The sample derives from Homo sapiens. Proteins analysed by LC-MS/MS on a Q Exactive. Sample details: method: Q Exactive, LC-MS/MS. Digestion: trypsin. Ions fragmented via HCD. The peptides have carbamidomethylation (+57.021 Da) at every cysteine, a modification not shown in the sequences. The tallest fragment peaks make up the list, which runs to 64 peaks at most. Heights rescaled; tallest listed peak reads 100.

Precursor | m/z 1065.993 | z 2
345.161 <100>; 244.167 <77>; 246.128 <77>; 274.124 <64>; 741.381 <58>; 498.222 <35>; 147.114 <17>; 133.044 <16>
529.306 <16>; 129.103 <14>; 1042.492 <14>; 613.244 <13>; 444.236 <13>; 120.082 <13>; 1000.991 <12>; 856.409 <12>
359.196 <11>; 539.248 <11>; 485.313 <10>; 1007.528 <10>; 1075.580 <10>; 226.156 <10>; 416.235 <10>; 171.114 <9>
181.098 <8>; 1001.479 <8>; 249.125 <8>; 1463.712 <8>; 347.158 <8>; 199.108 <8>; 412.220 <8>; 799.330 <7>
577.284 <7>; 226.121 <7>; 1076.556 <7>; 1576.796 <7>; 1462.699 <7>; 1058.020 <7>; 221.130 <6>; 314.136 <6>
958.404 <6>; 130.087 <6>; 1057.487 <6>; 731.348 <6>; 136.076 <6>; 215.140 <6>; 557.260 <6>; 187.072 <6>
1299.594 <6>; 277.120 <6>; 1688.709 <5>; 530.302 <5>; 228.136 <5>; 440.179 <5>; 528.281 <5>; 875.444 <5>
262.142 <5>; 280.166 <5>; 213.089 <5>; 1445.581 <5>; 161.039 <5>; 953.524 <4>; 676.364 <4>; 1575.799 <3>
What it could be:
#1 CIAVGESDGSIWN[+0.9840]PDGIDPK: 99%
Formula: C91H139N23O34S; Monoisotopic mass: 2129.9576 Da; Precursor neutral mass: 2129.971 Da
Explained peaks: 345.161 = b3 | 244.167 = y2 | 246.128 = a2 | 274.124 = b2 | 741.381 = y7 | 498.222 = PDGID internal | 147.114 = y1 | 133.044 = a1 | 529.306 = y5 | 129.103 = y1-18 | 1042.492 = y9 | 856.409 = y8 | 359.196 = y3 | 226.156 = y2-18 | 171.114 = AV internal | 958.404 = b10-18 | 130.087 = y1-17 | 1057.487 = parent-17^2+ | 187.072 = GE internal | 228.136 = AVG internal | 213.089 = N[+0.9840]P internal